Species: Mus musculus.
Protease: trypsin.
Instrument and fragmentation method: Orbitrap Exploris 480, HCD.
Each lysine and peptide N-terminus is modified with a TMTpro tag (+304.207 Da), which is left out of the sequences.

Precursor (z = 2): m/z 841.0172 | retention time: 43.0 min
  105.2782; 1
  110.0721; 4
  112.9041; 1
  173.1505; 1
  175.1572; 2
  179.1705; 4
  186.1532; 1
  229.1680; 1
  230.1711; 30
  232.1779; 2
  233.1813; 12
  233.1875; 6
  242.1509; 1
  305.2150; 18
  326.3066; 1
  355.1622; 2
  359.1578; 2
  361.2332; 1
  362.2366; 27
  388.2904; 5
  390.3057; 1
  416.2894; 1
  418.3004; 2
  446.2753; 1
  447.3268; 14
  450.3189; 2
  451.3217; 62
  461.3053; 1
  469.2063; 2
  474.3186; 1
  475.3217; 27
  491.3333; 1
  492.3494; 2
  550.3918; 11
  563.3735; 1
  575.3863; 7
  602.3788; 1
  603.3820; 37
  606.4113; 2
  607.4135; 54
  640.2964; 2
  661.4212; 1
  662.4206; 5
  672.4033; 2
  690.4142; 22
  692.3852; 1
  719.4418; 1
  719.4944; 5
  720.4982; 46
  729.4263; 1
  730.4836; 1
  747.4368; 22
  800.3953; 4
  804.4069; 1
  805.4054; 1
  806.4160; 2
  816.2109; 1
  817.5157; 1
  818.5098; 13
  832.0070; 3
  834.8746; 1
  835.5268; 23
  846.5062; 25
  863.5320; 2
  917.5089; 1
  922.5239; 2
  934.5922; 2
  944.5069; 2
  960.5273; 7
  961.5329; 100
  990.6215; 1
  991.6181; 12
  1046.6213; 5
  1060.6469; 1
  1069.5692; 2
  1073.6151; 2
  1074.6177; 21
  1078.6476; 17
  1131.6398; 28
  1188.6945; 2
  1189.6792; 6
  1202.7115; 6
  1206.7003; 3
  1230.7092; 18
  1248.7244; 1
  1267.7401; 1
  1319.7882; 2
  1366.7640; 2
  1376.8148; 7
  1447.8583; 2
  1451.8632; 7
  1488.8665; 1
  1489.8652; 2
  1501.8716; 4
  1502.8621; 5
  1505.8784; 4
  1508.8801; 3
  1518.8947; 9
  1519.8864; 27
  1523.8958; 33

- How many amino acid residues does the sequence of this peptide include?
  A total of 11 residues.

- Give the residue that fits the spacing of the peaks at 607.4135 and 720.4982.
  Peak-to-peak difference 113.0847; matches leucine or isoleucine (L/I), residue mass 113.0841.

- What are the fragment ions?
  242.1509 = internal-LQ | 305.2150 = cleaved tag | 359.1578 = internal-SGVD | 362.2366 = b1 | 447.3268 = a2 | 451.3217 = y1 | 475.3217 = b2 | 550.3918 = y2 | 575.3863 = a3 | 603.3820 = b3 | 607.4135 = y3 | 662.4206 = a4 | 672.4033 = b4-H2O | 690.4142 = b4 | 719.4418 = a5 | 720.4982 = y4 | 729.4263 = b5-H2O | 747.4368 = b5 | 817.5157 = y5-H2O | 818.5098 = a6 | 832.0070 = parent-H2O++ | 835.5268 = y5 | 846.5062 = b6 | 934.5922 = y6 | 944.5069 = b7-NH3 | 961.5329 = b7 | 991.6181 = y7 | 1046.6213 = a8 | 1060.6469 = y8-H2O | 1074.6177 = b8 | 1078.6476 = y8 | 1131.6398 = b9 | 1188.6945 = y9-H2O | 1189.6792 = y9-NH3 | 1202.7115 = a10 | 1206.7003 = y9 | 1230.7092 = b10 | 1319.7882 = y10

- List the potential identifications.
  GLQSGVDIGVK [0.99]

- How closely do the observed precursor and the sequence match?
  The calculated m/z equals 841.0106; accordingly, the error equals +7.8 ppm.